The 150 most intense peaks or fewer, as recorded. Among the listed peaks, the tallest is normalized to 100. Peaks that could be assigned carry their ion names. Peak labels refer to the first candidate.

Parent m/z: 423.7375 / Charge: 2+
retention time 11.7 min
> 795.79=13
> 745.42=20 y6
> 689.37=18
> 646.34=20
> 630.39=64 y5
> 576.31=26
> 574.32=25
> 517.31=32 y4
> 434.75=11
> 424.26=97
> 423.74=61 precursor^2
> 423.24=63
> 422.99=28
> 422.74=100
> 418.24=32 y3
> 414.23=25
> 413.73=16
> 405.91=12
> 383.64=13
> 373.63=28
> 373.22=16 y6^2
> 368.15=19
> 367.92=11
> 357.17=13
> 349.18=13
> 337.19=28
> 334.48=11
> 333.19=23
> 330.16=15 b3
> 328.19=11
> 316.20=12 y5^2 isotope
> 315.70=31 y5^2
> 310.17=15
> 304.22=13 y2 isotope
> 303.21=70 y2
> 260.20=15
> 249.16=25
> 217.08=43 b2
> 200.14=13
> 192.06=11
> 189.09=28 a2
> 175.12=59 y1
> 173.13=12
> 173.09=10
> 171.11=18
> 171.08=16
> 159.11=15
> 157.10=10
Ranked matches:
1) TDLVDKR [high, 99%]
Modified residues: none; Formula: C35H63N11O13; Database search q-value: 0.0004; Order not fixed by the main ion series: none

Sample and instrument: The sample derives from Nicotiana benthamiana. Sample details: material: leaf; treatment: biotin labelling; time: 30 min; extract: streptavidin enrichment of biotinylated proteins. Enzymatic digestion was performed using trypsin. Run on Q Exactive, fragmented with HCD.